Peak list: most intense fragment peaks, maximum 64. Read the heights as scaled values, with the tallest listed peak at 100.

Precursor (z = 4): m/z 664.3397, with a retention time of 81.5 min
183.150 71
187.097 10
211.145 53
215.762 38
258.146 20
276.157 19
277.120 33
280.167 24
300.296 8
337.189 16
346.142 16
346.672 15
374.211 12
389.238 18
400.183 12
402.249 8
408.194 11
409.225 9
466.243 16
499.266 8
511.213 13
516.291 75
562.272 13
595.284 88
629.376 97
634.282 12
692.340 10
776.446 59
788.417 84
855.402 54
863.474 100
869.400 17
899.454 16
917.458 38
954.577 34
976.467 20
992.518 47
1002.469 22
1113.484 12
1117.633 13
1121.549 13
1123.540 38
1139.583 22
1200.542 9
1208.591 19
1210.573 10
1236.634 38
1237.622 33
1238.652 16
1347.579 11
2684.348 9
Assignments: 258.146 [y2-H2O], 276.157 [y2], 389.238 [y3], 400.183 [int GDNL], 562.272 [b10++], 634.282 [b6], 788.417 [y7], 899.454 [y8-H2O], 917.458 [y8], 976.467 [b9], 1121.549 [y10], 1123.540 [b10], 1208.591 [y11], 1236.634 [b11]
Candidate sequences:
1. VGYQADKVDFIPISGFEGDNLIEK (0.90)
Modifications: none
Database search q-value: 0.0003
Protein's organism: Plasmodium falciparum
Observed mass: 2653.330 Da
Probable co-eluting peptide: THNLEPYFESFINNLR [z=3] - 402.249 [y3], 466.243 [b4], 516.291 [y4], 595.284 [b5], 629.376 [y5], 692.340 [b6], 776.446 [y6], 855.402 [b7], 863.474 [y7], 992.518 [y8], 1002.469 [b8], 1139.583 [y9]

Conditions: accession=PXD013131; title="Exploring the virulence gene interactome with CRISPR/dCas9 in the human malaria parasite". This one is from Plasmodium falciparum 3D7. The sample: strain: 3D7. For digestion, trypsin was used. MS instrument: Q Exactive HF-X | fragmentation: HCD.